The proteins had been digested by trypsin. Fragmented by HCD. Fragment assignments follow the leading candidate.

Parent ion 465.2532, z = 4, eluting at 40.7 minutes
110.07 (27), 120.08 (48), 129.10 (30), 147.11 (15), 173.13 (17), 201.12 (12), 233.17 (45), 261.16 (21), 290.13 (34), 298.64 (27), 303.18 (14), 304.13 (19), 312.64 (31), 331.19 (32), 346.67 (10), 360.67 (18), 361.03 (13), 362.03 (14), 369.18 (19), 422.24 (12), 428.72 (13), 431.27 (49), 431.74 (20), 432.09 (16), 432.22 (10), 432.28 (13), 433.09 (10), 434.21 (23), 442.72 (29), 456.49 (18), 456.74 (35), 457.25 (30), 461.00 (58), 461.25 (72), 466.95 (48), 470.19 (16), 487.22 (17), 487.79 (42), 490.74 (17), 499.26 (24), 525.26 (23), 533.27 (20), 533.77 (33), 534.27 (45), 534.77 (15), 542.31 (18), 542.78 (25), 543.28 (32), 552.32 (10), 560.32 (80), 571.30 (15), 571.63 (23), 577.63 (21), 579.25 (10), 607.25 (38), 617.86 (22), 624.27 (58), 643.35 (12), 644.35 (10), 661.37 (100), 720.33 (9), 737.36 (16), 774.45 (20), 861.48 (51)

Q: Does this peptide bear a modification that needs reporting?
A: No modification to report.

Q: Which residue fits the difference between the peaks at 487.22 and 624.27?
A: Spacing 137.05 -> histidine (H), residue mass 137.06.

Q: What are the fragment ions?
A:
661.37,y5
560.32,y4
461.25,prec-NH3++++ isotope
624.27,b5
461.00,prec-NH3++++
861.48,y7
431.27,y3
120.08,immonium F
233.17,int. LF-CO
487.79,y8++
607.25,b5-NH3
533.77,b9-H2O++
331.19,y5++
543.28,b9++ isotope
312.64,b5++
129.10,y1-H2O
442.72,b7++
110.07,immonium H
542.78,b9++
499.26,b8++
571.63,b14+++ isotope
434.21,b7-NH3++
617.86,y10++
261.16,int. LF
774.45,y6
304.13,b5-NH3++
369.18,b6++
542.31,y4-H2O
360.67,b6-NH3++
487.22,b4
173.13,int. LS-CO
490.74,b8-NH3++
737.36,b6
470.19,b4-NH3
147.11,y1
571.30,b14+++
201.12,int. LS
422.24,y7-H2O++
643.35,y5-H2O
552.32,y9-H2O++
720.33,b6-NH3

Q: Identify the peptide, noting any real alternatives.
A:
1. KENDHLFLSLTEQRK | 0.99

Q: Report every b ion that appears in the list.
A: b4, b5, b6, b7, b8, b9 and b14.